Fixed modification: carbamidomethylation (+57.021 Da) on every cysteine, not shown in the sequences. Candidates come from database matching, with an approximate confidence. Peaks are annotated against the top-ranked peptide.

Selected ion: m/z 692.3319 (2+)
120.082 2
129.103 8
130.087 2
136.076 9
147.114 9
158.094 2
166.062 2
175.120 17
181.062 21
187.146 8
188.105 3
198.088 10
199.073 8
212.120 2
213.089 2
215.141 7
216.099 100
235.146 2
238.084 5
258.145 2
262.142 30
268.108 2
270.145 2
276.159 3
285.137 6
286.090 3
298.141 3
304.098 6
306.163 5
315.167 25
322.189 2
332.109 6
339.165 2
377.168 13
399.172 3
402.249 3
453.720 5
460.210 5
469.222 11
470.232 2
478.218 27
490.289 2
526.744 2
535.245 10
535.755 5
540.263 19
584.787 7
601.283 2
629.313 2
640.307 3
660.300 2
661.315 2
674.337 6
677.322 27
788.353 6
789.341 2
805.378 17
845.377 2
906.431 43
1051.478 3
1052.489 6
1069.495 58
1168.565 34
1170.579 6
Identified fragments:
  175.120 y1 +R
  306.163 y2 +M
  469.222 y3 +Y
  540.263 y4 +A
  677.322 y5 +H
  339.165 y5++
  805.378 y6 +Q
  906.431 y7 +T
  453.720 y7++
  1069.495 y8 +Y
  1168.565 y9 +V
  584.787 y9++
  216.099 b2 +SQ
  315.167 b3 +V
  158.094 y1-NH3
  660.300 y5-NH3
  788.353 y6-NH3
  1051.478 y8-H2O
  640.307 y10-NH3++
  198.088 b2-H2O
  199.073 b2-NH3
  298.141 b3-NH3
  188.105 a2
  136.076 imm. Y
Suggested sequence: SQVYTQHAYMR (confident, 99%)
Molecular formula: C60H90N18O18S; Monoisotopic mass: 1382.6401 Da; Mass error: +6.6 ppm; Bond coverage: 9 of 10; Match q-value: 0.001; Neutral mass: 1382.649 Da; Order not shown by the fragments: S1-Q2

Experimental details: The sample comes from Arabidopsis thaliana. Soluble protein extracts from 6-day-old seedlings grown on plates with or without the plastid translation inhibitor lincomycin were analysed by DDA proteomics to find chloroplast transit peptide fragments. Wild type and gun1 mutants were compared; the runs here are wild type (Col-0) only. Soluble proteins from ground 6 DAS seedlings in HEPES buffer, short SDS-PAGE, in-gel trypsin digestion; nanoLC on a 40 cm C18 column, 60 min gradient, Q Exactive HF DDA (top 30). Experimental condition: strain: Col-0; genotype: wild type; material: seedlings (cotyledons); treatment: lincomycin; time: 6 days after sowing; extract: soluble protein fraction. For digestion, trypsin was used.